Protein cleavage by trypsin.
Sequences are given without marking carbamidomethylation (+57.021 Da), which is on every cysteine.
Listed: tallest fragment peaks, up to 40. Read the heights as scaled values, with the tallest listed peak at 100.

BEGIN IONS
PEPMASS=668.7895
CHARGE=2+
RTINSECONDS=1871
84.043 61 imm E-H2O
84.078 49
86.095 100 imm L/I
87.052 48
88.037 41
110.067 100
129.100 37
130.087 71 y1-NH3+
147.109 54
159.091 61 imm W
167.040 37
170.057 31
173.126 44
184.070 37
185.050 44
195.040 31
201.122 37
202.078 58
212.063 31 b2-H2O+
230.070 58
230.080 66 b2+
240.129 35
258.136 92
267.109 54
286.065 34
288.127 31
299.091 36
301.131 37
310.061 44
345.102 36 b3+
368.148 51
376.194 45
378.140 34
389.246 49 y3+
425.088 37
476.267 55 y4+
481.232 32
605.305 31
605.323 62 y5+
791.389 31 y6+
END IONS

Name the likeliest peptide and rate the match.
NDDSNWESLEK
How sure: high, 99%

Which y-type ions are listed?
y3, y4, y5 and y6.

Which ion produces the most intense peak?
m/z 86.095 is labelled imm L/I, which refers to the immonium ion of leucine or isoleucine.

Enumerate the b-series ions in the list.
b2 and b3.